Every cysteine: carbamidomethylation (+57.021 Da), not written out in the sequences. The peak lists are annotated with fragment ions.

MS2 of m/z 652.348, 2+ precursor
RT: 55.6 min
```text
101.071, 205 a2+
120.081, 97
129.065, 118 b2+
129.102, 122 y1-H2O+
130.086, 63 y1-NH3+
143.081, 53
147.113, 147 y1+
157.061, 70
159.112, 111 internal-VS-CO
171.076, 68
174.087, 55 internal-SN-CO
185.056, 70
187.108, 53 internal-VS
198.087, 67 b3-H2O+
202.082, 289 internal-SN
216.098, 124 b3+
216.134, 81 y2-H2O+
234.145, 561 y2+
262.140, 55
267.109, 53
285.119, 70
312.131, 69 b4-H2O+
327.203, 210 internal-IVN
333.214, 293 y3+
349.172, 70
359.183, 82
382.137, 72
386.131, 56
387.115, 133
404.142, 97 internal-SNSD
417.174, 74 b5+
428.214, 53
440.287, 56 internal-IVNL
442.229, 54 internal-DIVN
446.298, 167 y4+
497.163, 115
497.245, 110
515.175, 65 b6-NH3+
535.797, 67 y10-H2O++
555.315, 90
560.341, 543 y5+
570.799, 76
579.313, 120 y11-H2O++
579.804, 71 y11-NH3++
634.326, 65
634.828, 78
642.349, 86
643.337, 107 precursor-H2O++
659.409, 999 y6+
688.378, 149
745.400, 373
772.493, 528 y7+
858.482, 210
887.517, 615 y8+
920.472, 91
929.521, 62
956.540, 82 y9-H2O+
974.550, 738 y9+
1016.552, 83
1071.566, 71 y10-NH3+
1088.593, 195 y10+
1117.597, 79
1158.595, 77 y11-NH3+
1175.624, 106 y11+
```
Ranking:
1. GASNSDIVNLVSK - confident
Molecular formula: C54H94N16O21
Bonds covered: 11 of 12
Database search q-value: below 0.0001
Order not fixed by the main ion series: G1-A2

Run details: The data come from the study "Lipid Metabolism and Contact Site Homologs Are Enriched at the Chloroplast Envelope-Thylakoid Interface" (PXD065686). This one is from Lathyrus oleraceus. Sample details: material: chloroplast membrane fraction; extract: sucrose gradient membrane fraction, in-gel tryptic digest. Enzymatic digestion was performed using trypsin. The data come from Orbitrap Eclipse.